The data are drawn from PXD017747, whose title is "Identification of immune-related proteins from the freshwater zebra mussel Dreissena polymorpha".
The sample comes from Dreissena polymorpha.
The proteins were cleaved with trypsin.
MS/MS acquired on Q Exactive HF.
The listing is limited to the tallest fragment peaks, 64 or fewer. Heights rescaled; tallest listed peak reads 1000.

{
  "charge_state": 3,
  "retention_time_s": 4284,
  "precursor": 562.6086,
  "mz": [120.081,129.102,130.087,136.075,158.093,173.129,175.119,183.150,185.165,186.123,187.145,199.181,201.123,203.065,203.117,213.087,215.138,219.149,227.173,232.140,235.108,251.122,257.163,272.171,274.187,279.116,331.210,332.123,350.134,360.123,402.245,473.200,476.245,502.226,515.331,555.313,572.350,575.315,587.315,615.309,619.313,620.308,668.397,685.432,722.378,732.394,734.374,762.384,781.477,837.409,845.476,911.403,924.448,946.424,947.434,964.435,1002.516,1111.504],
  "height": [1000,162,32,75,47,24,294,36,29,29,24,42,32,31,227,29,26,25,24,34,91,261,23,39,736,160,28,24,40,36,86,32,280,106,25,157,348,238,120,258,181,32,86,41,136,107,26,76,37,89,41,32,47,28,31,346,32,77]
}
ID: ERESIFSDFVSDVR
ID confidence: very strong, 99%
Mods: none
Formula: C73H112N20O26
Theoretical neutral mass: 1684.8057 Da
Precursor error: -1.0 ppm
Explained intensity: 62%
Backbone bonds with an ion: 9 of 13
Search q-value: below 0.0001
Observed mass: 1684.804 Da
Order not shown by the fragments: E1-S4, S11-D12
Ion assignments: 120.08 = imm. F; 158.09 = y1-NH3; 173.13 = internal SI-CO; 175.12 = y1; 201.12 = internal SI; 203.07 = internal SD; 235.11 = internal FS; 257.16 = y2-NH3; 274.19 = y2; 332.12 = internal FSD-H2O; 350.13 = internal FSD; 476.25 = y4; 502.23 = b4; 575.32 = y5; 587.32 = a5; 615.31 = b5; 722.38 = y6; 762.38 = b6; 837.41 = y7; 924.45 = y8; 946.42 = b8-H2O; 947.43 = b8-H2O iso1; 964.44 = b8; 1111.50 = b9